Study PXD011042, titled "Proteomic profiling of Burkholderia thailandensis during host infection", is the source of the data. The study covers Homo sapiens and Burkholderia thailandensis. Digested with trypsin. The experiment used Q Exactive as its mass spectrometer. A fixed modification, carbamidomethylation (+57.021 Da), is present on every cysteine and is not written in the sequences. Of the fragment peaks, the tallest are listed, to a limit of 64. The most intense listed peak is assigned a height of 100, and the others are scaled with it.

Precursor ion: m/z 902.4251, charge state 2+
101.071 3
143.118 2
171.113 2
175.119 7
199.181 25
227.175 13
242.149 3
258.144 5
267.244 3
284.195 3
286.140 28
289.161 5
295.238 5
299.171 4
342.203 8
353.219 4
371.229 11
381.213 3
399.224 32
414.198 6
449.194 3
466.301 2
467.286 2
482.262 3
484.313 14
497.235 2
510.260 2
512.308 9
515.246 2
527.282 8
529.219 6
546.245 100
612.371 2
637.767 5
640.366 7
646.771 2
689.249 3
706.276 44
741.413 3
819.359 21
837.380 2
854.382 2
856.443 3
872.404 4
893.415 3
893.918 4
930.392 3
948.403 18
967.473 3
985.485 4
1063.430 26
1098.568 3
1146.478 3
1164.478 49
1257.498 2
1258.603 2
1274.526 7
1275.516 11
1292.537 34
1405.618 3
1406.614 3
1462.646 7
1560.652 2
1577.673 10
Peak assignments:
| m/z | ion |
|---|---|
| 175.119 | y1+ +R |
| 289.161 | y2+ +N |
| 449.194 | y3+ +C |
| 546.245 | y4+ +P |
| 706.276 | y5+ +C |
| 819.359 | y6+ +L |
| 948.403 | y7+ +E |
| 1063.430 | y8+ +D |
| 1164.478 | y9+ +T |
| 1292.537 | y10+ +Q |
| 646.771 | y10++ |
| 1405.618 | y11+ +L |
| 1462.646 | y12+ +G |
| 1577.673 | y13+ +D |
| 227.175 | b2+ +IL |
| 342.203 | b3+ +D |
| 399.224 | b4+ +G |
| 512.308 | b5+ +L |
| 640.366 | b6+ +Q |
| 741.413 | b7+ +T |
| 856.443 | b8+ +D |
| 985.485 | b9+ +E |
| 1098.568 | b10+ +L |
| 1258.603 | b11+ +C |
| 529.219 | y4-NH3+ |
| 689.249 | y5-NH3+ |
| 930.392 | y7-H2O+ |
| 1274.526 | y10-H2O+ |
| 1275.516 | y10-NH3+ |
| 637.767 | y10-H2O++ |
| 1560.652 | y13-NH3+ |
| 381.213 | b4-H2O+ |
| 967.473 | b9-H2O+ |
| 199.181 | a2+ |
| 371.229 | a4+ |
| 484.313 | a5+ |
| 612.371 | a6+ |
| 893.415 | parent-H2O++ |
| 143.118 | GL-CO internal |
| 171.113 | GL internal |
| 242.149 | LQ internal |
| 286.140 | LDG internal |
| 299.171 | GLQ internal |
| 414.198 | DGLQ internal |
| 101.071 | immonium Q |
| 893.918 | parent-H2O++ M+1 |
| 1406.614 | y11+ M+1 |
Sequence: ILDGLQTDELCPCNR
Reliability: almost certain
Modified residues: only the fixed ones | Chemical formula: C73H122N22O27S2 | Calculated monoisotopic mass: 1802.8291 Da | Share of listed intensity explained: 91% | Bond coverage: 13 of 14 | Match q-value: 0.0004 | Protein: Alkyl hydroperoxide reductase C (C7S16_1087, A0AAW9CZJ1)